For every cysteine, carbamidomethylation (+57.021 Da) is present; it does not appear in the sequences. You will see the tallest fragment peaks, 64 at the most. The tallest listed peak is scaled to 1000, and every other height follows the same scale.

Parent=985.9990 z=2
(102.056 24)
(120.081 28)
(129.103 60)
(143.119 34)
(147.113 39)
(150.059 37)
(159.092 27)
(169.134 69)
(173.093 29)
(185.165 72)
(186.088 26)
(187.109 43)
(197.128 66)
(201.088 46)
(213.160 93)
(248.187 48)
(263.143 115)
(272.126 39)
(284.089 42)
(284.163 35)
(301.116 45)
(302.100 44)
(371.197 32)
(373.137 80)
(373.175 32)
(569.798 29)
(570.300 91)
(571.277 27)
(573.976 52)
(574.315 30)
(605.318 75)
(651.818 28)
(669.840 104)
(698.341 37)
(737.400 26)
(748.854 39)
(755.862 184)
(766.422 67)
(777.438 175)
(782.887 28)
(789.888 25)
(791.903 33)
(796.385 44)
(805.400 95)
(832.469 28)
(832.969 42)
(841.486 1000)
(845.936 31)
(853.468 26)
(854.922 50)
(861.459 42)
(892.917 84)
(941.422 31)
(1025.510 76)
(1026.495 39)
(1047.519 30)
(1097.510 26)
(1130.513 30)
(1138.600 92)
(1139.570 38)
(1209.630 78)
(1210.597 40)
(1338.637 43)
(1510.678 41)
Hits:
1. GQDIRPVGSDIAEGDVVLM: 99%
Mods: none
Mass error: +2.8 ppm
Intensity explained: 37%
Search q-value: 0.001
Fragment matches: 102.056 -> E immonium, 150.059 -> y1, 186.088 -> b2, 263.143 -> y2, 272.126 -> int(GDV), 284.089 -> b3-NH3, 301.116 -> b3, 302.100 -> int(EGD), 371.197 -> int(IAEG), 373.137 -> int(AEGD), 373.175 -> int(GSDI), 569.798 -> b11^2, 570.300 -> b5, 605.318 -> b12^2, 669.840 -> b13^2, 698.341 -> b14^2, 755.862 -> b15^2, 766.422 -> b7, 796.385 -> b16-H2O^2, 805.400 -> b16^2, 845.936 -> b17-H2O^2, 854.922 -> b17^2, 1025.510 -> b10, 1138.600 -> b11, 1209.630 -> b12

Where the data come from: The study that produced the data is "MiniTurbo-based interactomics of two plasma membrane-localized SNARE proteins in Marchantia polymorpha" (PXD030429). The analysed material came from Marchantia polymorpha. Enzyme: trypsin. Instrument and fragmentation method: Q Exactive, HCD.